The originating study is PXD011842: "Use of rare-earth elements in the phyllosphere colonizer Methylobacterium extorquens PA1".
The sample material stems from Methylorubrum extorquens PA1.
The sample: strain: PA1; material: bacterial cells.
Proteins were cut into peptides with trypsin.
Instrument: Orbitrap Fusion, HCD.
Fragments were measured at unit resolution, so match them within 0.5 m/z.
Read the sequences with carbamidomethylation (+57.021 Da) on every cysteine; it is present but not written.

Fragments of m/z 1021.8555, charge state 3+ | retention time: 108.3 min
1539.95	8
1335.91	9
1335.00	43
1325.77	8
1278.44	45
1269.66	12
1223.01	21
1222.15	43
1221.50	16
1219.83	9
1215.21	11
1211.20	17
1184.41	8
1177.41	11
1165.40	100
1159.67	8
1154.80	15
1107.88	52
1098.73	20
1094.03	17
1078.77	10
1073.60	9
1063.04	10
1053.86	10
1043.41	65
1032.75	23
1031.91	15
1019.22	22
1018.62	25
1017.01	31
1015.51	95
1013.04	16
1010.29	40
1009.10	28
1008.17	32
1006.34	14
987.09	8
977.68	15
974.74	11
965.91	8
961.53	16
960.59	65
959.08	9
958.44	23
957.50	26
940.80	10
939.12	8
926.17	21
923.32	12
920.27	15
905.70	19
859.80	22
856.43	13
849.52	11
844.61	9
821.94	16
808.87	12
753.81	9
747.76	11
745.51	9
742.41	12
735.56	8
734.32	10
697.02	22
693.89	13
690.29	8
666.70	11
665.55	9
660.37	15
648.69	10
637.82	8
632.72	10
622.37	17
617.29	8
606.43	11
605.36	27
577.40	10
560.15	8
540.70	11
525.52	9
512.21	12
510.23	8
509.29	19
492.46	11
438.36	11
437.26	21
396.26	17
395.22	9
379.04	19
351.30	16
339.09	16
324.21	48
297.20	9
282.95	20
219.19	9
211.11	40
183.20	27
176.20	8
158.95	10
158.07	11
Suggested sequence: NAPILLLDEATSALDSESEHLVQEALER
Assignment confidence: 0.90
Mods: none | Calculated monoisotopic mass: 3062.5408 Da | Bonds covered: 12 of 27 | Observed mass: 3062.545 Da | Order taken from the database: N1-A2, A10-H20, E24-R28
Peaks accounted for:
y5	617.29
y6 +Q	745.51
y7 +V	844.61
y8 +L	957.50
y19^2+	1043.41
y20^2+ +E	1107.88
y21^2+ +D	1165.40
y23^2+ +LL	1278.44
y24^2+ +L	1335.00
y26^3+ +PI	960.59
b3 +NAP	282.95
b4 +I	396.26
b5 +L	509.29
b6 +L	622.37
b6-NH3	605.36
a2 or y1-NH3	158.07
y22^2+ or b12-NH3	1221.50
b5 iso1	510.23
b6-NH3 iso1	606.43